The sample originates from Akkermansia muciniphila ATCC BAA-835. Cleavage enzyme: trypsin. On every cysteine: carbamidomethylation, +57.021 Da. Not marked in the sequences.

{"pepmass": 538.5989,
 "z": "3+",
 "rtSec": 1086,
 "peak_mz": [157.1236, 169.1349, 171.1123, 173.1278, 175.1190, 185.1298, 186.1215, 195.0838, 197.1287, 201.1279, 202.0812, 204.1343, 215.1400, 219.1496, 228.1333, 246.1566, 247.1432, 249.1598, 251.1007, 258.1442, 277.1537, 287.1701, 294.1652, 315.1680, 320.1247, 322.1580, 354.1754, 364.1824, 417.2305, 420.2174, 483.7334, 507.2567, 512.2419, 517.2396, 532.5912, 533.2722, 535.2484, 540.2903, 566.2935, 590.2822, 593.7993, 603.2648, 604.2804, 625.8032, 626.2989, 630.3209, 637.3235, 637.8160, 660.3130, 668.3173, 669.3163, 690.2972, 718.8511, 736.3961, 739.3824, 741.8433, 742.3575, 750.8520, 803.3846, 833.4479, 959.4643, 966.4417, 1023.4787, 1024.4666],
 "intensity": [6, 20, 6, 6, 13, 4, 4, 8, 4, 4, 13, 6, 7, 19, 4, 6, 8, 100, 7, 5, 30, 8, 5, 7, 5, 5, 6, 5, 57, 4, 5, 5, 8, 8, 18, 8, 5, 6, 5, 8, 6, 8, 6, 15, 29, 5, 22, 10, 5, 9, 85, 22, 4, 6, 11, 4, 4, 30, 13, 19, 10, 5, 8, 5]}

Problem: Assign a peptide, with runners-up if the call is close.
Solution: IYSGGLGYLSGSHM(+15.99)R (confident)

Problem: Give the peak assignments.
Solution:
| m/z | ion |
|---|---|
| 171.1123 | internal-GL |
| 175.1190 | y1 |
| 202.0812 | internal-SGG |
| 228.1333 | internal-GGL |
| 249.1598 | a2 |
| 251.1007 | internal-YS |
| 258.1442 | internal-LSG |
| 277.1537 | b2 |
| 315.1680 | internal-SGGL |
| 322.1580 | y2 |
| 364.1824 | b3 |
| 483.7334 | y8++ |
| 512.2419 | y9++ |
| 532.5912 | precursor-H2O+++ |
| 593.7993 | y12-CH4SO++ |
| 603.2648 | y5 |
| 625.8032 | y12++ |
| 626.2989 | y6-CH4SO |
| 630.3209 | b7-H2O |
| 637.8160 | b13-H2O++ |
| 660.3130 | y13-H2O++ |
| 669.3163 | y13++ |
| 690.2972 | y6 |
| 718.8511 | y14-CH4SO++ |
| 739.3824 | y7-CH4SO |
| 741.8433 | y14-H2O++ |
| 750.8520 | y14++ |
| 803.3846 | y7 |
| 959.4643 | y9-CH4SO |
| 966.4417 | y8 |
| 1023.4787 | y9 |

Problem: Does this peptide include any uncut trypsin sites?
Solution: No, none.

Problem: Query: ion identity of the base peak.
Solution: The peak at m/z 249.1598 is the ion a2, which here means the first 2 residues (IY), charge 1+, minus CO.

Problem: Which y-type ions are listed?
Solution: y1, y2, y5, y6, y7, y8, y9, y12, y13 and y14.